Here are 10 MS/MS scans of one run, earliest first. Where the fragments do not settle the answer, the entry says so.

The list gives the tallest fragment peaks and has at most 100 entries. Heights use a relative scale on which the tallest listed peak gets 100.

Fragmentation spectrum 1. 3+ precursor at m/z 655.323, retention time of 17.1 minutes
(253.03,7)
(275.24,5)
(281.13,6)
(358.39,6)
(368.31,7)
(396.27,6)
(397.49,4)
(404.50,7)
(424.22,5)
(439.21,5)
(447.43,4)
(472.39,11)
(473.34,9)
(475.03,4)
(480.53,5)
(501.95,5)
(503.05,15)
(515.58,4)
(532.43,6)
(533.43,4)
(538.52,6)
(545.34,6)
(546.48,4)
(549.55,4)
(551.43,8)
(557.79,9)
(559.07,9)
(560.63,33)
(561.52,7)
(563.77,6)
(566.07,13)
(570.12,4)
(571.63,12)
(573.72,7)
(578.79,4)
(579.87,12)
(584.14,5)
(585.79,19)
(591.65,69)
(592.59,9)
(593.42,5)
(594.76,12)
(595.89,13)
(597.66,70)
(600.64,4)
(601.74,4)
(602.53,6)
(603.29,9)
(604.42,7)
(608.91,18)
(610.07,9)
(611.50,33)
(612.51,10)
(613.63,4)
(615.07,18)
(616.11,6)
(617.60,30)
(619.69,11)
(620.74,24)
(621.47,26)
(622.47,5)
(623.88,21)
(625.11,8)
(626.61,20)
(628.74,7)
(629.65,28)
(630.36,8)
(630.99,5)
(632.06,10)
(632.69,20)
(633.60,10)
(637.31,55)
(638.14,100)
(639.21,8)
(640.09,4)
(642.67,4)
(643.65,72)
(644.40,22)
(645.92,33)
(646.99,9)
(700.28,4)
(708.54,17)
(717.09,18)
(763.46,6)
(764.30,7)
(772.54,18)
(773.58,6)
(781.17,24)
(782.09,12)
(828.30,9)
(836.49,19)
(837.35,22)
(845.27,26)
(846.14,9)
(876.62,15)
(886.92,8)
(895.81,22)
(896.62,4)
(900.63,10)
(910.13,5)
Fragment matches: y2 at 275.24 | y8++ at 503.05 | y15+++ at 597.66 | y10++ at 617.60 | y12++ at 717.09 | y6 at 763.46 | y13++ or b14++ at 781.17 | y14++ or b15++ at 845.27 | y7 at 876.62 | y15++ at 895.81
Peptide: SSTQQQAN(+0.98)NKLTEEEKK
Chance of being right: 0.55
Not ruled out: SSTQQQANN(+0.98)KLTEEEKK, 0.35; SSTQQQ(+0.98)ANNKLTEEEKK, 0.05
Positional isomers that this scan does not fully resolve.

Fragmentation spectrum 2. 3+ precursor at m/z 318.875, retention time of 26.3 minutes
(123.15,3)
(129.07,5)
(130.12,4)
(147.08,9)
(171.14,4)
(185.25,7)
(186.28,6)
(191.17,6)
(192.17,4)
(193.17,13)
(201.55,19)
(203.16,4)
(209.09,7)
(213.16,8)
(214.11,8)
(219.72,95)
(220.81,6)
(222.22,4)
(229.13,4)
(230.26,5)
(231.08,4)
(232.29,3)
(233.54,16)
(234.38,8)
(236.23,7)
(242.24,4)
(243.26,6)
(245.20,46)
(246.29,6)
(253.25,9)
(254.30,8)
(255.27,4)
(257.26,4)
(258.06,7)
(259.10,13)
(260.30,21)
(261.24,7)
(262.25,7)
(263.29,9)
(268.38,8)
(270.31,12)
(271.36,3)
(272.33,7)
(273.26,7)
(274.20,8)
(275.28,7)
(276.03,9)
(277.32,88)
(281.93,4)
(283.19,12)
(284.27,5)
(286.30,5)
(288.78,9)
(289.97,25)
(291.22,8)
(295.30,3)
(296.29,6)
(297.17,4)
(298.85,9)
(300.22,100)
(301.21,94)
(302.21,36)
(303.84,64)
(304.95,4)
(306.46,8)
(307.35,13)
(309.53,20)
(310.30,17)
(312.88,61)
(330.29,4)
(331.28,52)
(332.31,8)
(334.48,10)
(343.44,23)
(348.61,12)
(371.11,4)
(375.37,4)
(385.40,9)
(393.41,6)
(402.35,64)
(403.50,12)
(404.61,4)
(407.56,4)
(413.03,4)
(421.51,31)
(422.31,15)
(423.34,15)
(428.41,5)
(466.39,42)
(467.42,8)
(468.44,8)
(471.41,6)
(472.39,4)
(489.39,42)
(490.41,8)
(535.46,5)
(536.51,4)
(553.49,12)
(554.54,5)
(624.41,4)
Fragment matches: y1 at 147.08 | y5++ at 245.20 | b2-NH3 at 253.25 | y2 at 260.30 | b5-H2O++ at 268.38 | b2 at 270.31 | b5++ at 277.32 | b6++ at 312.88 | y3 at 331.28 | y7++ at 343.44 | b7++ at 348.61 | y4 at 402.35 | y4 iso1 at 403.50 | y8++ at 421.51 | b4 at 466.39 | b4 iso1 at 467.42 | y5 at 489.39 | y5 iso1 at 490.41 | b5 at 553.49 | b5 iso1 at 554.54 | b6 at 624.41
Peptide: IRPVSAAIK
Chance of being right: 0.99

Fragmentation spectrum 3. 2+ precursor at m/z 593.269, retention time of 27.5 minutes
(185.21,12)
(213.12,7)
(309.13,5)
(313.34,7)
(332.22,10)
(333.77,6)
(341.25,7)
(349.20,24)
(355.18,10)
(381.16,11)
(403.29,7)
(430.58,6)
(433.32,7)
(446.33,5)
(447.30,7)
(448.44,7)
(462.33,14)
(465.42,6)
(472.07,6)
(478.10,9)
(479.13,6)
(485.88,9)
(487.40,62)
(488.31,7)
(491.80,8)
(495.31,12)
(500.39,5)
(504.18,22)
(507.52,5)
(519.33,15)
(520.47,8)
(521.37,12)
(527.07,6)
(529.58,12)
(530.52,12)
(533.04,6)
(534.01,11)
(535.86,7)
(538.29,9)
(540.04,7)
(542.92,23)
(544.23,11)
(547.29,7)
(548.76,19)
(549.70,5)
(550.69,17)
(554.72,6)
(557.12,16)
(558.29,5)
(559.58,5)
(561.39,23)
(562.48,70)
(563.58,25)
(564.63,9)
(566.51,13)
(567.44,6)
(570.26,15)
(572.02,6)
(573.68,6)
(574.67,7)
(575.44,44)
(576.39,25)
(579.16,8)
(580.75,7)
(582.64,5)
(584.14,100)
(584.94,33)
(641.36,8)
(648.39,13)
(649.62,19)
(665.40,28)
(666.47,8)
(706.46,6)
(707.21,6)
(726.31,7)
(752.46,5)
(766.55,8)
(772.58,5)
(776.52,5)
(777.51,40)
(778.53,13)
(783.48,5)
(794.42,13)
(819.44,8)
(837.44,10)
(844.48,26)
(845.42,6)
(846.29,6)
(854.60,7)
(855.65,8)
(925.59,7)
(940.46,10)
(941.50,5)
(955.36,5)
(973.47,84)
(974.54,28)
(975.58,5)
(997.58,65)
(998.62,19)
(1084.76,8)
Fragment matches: y3-NH3 at 332.22 | y3 at 349.20 | a4 at 381.16 | y4 at 462.33 | y5 at 519.33 | b5 at 538.29 | y10++ at 542.92 | p-H2O++ at 584.14 | y6 at 648.39 | y7 at 777.51 | y7 iso1 at 778.53 | b8-H2O at 819.44 | b8 at 837.44 | y8 at 940.46 | y8 iso1 at 941.50 | y9 at 997.58 | y9 iso1 at 998.62
Peptide: TSGYQ(+0.98)EGISDK
Chance of being right: 0.99

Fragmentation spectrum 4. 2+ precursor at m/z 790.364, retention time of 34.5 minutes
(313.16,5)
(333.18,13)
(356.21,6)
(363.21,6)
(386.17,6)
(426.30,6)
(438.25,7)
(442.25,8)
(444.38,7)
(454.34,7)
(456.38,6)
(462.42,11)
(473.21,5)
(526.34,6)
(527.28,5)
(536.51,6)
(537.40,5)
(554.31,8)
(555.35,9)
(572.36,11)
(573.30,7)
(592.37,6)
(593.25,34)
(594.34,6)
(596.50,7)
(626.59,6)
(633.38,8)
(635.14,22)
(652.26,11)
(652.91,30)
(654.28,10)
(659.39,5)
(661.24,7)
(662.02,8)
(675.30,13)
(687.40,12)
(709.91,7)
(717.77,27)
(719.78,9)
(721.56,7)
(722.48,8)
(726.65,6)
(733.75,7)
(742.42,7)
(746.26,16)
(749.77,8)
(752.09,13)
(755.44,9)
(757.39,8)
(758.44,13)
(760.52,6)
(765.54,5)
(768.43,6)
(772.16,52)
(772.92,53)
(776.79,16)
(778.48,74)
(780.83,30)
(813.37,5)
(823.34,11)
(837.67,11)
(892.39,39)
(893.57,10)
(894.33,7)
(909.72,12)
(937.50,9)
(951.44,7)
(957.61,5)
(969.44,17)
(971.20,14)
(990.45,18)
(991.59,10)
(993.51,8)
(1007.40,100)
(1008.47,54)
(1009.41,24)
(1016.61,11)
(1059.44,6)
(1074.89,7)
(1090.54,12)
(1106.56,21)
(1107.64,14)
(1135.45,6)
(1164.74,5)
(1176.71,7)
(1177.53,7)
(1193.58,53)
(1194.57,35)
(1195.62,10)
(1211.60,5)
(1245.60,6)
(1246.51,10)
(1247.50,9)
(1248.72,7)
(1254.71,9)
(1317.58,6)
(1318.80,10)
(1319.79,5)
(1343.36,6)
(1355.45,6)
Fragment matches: y3 at 333.18 | b4 at 386.17 | b5 at 473.21 | b6-H2O at 554.31 | b6-NH3 at 555.35 | b6 at 572.36 | y5 at 593.25 | y5 iso1 at 594.34 | y12++ at 661.24 | b7 at 687.40 | y13++ at 717.77 | y14++ at 746.26 | y7 at 778.48 | p-H2O++ at 780.83 | y8 at 892.39 | y8 iso1 at 893.57 | b10-NH3 at 969.44 | y9 at 1007.40 | y9 iso1 at 1008.47 | y10 at 1106.56 | y10 iso1 at 1107.64 | y11 at 1193.58 | y11 iso1 at 1194.57 | b12 at 1246.51 | b12 iso1 at 1247.50 | b13 at 1317.58
Peptide: SGIQSVDNGQMEASR picked at isotope +1
Chance of being right: 0.99

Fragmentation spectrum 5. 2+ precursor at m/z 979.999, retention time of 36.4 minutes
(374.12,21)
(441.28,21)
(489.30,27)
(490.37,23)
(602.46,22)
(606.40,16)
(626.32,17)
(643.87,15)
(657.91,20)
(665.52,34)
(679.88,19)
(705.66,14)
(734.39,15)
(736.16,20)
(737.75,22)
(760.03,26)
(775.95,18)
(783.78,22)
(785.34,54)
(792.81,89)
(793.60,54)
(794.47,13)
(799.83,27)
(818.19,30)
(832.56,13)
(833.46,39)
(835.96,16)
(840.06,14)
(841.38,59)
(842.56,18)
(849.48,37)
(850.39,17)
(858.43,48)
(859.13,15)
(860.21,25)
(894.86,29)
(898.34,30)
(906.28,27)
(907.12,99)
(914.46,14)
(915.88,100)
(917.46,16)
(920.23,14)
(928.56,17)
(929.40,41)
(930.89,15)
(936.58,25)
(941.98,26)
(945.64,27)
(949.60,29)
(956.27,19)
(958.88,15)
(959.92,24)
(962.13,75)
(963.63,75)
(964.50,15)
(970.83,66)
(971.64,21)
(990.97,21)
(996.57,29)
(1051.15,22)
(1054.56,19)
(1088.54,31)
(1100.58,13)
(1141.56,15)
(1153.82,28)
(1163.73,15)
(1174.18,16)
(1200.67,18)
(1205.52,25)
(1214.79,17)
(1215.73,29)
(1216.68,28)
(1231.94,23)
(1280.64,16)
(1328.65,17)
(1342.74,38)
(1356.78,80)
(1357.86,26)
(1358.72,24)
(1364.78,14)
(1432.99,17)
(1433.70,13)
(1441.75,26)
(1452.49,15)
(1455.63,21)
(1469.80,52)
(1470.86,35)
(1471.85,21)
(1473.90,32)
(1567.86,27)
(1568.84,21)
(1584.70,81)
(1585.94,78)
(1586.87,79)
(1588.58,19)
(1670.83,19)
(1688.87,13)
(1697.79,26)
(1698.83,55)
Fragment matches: y3 at 374.12 | y4 at 489.30 | y5 at 602.46 | b14++ or y14-H2O++ at 849.48 | y14++ at 858.43 | y8 at 929.40 | p-H2O++ at 970.83 | y10 at 1214.79 | b11 at 1356.78 | b11 iso1 at 1357.86 | b12 at 1469.80 | b12 iso1 at 1470.86 | b13 at 1584.70 | b14 at 1697.79
Peptide: LEKDEEERNNVIDINK picked at isotope +1
Chance of being right: 0.99

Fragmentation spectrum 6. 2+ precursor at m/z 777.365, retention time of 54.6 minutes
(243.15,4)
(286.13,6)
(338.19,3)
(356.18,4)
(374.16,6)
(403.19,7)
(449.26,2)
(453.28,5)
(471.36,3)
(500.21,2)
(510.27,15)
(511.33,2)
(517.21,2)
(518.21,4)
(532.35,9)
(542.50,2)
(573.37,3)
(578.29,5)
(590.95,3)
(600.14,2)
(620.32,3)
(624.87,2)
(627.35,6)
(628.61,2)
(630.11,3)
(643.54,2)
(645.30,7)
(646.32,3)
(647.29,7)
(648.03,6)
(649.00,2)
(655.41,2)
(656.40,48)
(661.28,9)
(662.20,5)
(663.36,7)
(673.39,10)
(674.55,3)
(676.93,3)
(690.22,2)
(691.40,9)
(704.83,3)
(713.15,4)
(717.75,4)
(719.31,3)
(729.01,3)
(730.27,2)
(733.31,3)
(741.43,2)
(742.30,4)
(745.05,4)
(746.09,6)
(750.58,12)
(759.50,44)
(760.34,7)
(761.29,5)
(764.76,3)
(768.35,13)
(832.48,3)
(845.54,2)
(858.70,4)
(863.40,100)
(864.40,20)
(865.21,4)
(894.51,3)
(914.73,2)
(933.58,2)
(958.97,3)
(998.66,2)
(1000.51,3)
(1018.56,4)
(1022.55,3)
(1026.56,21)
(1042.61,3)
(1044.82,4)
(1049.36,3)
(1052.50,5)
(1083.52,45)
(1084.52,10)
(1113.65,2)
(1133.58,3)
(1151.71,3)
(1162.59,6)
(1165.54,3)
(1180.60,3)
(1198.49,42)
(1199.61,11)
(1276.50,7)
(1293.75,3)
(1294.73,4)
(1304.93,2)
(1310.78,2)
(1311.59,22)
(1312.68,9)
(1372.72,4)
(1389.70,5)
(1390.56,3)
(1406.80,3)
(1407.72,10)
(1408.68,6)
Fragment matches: b3-H2O at 338.19 | b3 at 356.18 | y3 at 403.19 | b4-H2O at 453.28 | b4 at 471.36 | a5 at 500.21 | b5-H2O at 510.27 | b5-H2O iso1 at 511.33 | y4 at 532.35 | y11++ at 656.40 | y5 at 661.28 | y5 iso1 at 662.20 | a6 at 663.36 | b6-H2O at 673.39 | b6-H2O iso1 at 674.55 | b6 at 691.40 | p-H2O++ at 768.35 | y7 at 863.40 | y7 iso1 at 864.40 | b9 at 1022.55 | y8 at 1026.56 | y9 at 1083.52 | y9 iso1 at 1084.52 | y10-H2O at 1180.60 | y10 at 1198.49 | y10 iso1 at 1199.61 | b11-H2O at 1276.50 | y11 at 1311.59 | y11 iso1 at 1312.68 | b12-H2O at 1389.70 | b12-H2O iso1 at 1390.56 | b12 at 1407.72 | b12 iso1 at 1408.68
Peptide: EILDGYSDEEE(+14.02)IK
Chance of being right: 0.65
Not ruled out: EILDGYSDE(+14.02)EEIK, 0.20
Positional isomers that this scan does not fully resolve.

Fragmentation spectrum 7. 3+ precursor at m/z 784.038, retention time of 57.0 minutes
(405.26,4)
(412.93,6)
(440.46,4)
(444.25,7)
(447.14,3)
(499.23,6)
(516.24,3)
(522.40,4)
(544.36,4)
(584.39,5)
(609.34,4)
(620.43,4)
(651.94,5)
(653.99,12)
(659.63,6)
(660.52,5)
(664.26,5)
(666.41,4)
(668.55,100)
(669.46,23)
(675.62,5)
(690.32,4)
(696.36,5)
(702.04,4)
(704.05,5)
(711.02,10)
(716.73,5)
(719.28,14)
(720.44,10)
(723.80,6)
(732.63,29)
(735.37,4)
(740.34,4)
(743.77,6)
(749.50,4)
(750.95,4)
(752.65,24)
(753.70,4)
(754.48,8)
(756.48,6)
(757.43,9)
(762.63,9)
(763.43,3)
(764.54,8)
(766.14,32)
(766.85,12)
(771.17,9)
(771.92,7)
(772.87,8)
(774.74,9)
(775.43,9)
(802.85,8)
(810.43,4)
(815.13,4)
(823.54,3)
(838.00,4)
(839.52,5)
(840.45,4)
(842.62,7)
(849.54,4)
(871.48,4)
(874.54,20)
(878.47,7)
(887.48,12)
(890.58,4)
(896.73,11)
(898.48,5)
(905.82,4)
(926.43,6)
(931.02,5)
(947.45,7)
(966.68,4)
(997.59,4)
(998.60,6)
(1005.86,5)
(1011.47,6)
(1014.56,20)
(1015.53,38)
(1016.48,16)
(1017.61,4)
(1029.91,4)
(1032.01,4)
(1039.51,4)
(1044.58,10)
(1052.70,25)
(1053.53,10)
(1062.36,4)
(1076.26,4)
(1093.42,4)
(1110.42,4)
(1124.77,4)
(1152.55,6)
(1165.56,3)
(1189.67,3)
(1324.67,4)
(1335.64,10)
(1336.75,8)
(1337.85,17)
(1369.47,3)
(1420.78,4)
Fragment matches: y4 at 522.40 | y5 at 609.34 | y13++ at 668.55 | y14++ at 732.63 | b15-H2O++ at 762.63 | y16++ at 839.52 | b8 at 887.48 | y17++ or y8 at 896.73 | b9 at 1015.53 | b9 iso1 at 1016.48 | y20++ at 1052.70 | y13 at 1335.64 | y13 iso1 at 1336.75
Peptide: M(+15.99)VPNTNN(+0.98)VQPGGNNSSLSFLDK
Chance of being right: 0.35
Not ruled out: M(+15.99)VPNTN(+0.98)NVQPGGNNSSLSFLDK, 0.25; M(+15.99)VPN(+0.98)TNNVQPGGNNSSLSFLDK, 0.15; M(+15.99)VPNTNNVQPGGNN(+0.98)SSLSFLDK, 0.05
Positional isomers that this scan does not fully resolve.

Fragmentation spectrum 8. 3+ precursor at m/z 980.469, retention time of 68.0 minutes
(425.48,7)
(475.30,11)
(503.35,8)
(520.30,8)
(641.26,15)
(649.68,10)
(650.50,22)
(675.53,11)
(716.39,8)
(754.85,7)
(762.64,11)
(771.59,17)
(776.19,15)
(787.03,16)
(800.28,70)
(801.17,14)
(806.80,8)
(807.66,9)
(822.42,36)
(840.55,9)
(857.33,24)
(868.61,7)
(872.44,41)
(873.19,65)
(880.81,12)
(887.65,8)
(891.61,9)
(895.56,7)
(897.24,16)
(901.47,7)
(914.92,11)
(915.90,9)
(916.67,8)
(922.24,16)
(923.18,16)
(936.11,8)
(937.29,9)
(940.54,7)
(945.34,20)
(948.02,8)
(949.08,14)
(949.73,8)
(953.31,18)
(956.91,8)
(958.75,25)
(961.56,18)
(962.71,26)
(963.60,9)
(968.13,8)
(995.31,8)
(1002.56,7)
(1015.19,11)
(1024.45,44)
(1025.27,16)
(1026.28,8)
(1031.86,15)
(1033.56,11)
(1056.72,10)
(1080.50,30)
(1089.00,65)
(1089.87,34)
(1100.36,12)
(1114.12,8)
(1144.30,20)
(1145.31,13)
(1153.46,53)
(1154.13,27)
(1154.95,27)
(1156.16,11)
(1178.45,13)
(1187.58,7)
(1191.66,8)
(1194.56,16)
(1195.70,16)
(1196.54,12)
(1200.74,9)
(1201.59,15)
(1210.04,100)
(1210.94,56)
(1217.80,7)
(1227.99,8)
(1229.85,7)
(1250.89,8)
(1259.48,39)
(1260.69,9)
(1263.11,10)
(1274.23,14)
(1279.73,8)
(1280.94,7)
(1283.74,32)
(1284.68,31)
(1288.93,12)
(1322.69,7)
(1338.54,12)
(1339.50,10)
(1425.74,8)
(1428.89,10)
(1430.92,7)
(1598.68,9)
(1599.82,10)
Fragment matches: b5 at 520.30 | y15++ at 822.42 | y8 at 868.61 | y16++ at 873.19 | b8 at 891.61 | y19++ at 1024.45 | y20++ at 1089.00 | y21++ at 1153.46 | b11 at 1194.56 | y11 at 1201.59 | y22++ at 1210.04 | y23++ at 1259.48 | y25++ at 1338.54
Peptide: FDSAVLEEGM(+15.99)VTTN(+0.98)EPGIYIEGSHGIR picked at isotope +1
Chance of being right: 0.90

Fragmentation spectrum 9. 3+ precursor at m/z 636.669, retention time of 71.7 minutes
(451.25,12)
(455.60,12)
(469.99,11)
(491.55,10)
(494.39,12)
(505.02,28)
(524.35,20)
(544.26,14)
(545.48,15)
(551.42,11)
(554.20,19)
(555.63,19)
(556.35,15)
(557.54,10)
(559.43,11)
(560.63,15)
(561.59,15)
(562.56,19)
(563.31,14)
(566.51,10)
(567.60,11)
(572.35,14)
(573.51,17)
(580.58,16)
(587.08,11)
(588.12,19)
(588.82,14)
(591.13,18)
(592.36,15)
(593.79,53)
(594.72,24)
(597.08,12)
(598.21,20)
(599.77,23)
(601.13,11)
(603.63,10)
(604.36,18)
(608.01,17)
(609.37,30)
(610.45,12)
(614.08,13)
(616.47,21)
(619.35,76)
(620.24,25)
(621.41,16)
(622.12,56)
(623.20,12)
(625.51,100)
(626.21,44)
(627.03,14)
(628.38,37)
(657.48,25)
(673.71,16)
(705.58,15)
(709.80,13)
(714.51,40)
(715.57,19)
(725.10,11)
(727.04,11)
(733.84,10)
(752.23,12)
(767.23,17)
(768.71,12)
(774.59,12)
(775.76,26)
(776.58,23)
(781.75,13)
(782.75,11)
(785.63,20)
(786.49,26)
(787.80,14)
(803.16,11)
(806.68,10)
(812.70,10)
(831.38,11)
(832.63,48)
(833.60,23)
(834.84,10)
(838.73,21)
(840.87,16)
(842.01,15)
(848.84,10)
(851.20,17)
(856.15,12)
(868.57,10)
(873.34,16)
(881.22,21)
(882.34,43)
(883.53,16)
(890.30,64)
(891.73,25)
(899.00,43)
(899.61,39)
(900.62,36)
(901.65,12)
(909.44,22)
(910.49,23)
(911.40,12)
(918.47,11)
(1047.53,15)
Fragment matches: b9++ at 505.02 | y5 at 544.26 | b5 at 604.36 | b12++ at 626.21 | y6 at 657.48 | y7 at 714.51 | y7 iso1 at 715.57 | y8 at 785.63 | b8 at 909.44
Peptide: IVNM(+31.99)NYAAVDAGINALVK
Chance of being right: 0.35

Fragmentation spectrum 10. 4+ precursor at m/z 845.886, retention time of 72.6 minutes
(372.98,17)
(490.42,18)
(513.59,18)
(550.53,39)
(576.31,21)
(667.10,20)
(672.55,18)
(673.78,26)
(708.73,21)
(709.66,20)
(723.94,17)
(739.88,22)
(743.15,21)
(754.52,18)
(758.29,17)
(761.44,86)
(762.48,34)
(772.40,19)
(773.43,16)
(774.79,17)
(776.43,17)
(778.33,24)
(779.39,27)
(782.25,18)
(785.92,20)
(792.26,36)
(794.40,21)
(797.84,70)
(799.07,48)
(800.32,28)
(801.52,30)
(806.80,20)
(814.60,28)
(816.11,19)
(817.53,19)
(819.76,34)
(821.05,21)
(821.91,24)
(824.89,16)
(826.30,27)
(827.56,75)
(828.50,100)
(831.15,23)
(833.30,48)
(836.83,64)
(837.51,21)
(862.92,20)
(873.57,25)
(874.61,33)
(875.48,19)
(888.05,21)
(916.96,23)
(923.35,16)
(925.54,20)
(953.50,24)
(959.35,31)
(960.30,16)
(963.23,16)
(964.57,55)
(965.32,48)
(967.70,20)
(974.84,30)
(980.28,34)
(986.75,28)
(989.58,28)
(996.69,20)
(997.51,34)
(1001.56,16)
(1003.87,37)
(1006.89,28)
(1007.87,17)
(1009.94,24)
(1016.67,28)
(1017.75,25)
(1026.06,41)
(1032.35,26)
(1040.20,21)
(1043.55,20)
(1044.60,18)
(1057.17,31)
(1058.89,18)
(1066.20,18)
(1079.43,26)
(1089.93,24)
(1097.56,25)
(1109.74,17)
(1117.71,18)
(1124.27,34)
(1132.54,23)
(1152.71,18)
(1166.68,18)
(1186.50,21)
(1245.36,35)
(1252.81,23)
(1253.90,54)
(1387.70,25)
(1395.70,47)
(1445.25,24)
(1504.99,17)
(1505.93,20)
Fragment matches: y4 at 490.42 | y7 at 761.44 | y7 iso1 at 762.48 | y15++ at 831.15 | y8 at 874.61 | y8 iso1 at 875.48 | y26+++ at 964.57 | y9 at 989.58 | y10 at 1117.71 | y21++ at 1166.68 | b26++ at 1395.70 | b27++ at 1445.25
Peptide: SSISIEDDAEEGVKEEIDSNNQDIGDVVEDK picked at isotope +2
Chance of being right: 0.70

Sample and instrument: Origin (species): Clostridioides difficile 050-P50-2011. Cells lysed by sonication in urea/thiourea/CHAPS buffer, acetone precipitation, SDS-PAGE with lanes cut into 10 slices, in-gel trypsin digestion; nanoLC (self-packed C18, 80 min acetic acid/acetonitrile gradient) on an Orbitrap Elite. Conditions of this sample: material: cells (cytoplasmic proteome); genotype: wild type; treatment: high iron; dose: 15 µM iron; time: exponential growth phase; medium: Clostridium difficile minimal medium (CDMM). Protease: trypsin. Instrument: LTQ Orbitrap Elite; fragmentation: CID. Low-resolution MS/MS; allow 0.5 m/z on fragment masses.